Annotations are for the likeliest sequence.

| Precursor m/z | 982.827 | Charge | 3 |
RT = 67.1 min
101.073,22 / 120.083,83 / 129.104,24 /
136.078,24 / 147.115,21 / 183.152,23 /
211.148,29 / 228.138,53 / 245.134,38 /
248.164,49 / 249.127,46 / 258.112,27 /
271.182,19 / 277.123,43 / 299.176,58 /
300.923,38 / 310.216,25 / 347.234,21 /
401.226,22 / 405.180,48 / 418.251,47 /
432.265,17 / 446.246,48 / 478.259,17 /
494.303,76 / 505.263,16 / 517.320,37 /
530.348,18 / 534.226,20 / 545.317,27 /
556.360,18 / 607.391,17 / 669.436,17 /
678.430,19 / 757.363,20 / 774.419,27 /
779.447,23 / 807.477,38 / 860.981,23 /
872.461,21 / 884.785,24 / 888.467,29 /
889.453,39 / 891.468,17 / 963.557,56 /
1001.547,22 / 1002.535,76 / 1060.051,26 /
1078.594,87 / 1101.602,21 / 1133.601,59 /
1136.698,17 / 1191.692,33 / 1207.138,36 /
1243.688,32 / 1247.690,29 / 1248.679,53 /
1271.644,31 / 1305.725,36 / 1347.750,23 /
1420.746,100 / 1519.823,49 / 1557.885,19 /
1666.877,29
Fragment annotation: 147.115 (y1+); 248.164 (y2+); 478.259 (y4+); 1243.688 (y11+); 872.461 (y15++); 1002.535 (y17++); 1060.051 (y18++); 1133.601 (y19++); 1207.138 (y20++); 1271.644 (y21++); 277.123 (b2+); 405.180 (b3+); 534.226 (b4+); 129.104 (y1-H2O+); 249.127 (a2+); 101.073 (imm. Q); 120.083 (imm. F)
Leading candidate: FEQEFFDFLDQEKPEILAEITETK
Confidence: 0.90
Modifications: none
Monoisotopic mass: 2945.4222 Da
Explained intensity: 30%
Cleavages seen: 11 of 23
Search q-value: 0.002
From protein: ATP synthase subunit alpha (atpA, A0A2R7ZYM2)
Position in protein: 456-479
Taxon: Carnobacterium divergens
Precursor neutral mass: 2945.459 Da
Order taken from the database: F1-E2, F8-L9, D10-K13, P14-I20, T21-E22
Apparently also in the isolation window: GGLAFVDNLDGVEAIFVTK [z=2] - 228.138 (b3+); 299.176 (b4+); 347.234 (y3+); 446.246 (b5+); 494.303 (y4+); 963.557 (y9+); 1078.594 (y10+); 1420.746 (y13+); 1519.823 (y14+); 1666.877 (y15+)

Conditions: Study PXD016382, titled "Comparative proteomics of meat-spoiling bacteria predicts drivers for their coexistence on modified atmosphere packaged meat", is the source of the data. Experimental condition: material: bacterial cells; medium: meat simulation medium; time: exponential growth phase. The protein sample was treated with trypsin for digestion. For these measurements the instrument was Q Exactive HF-X and fragmentation was done by HCD.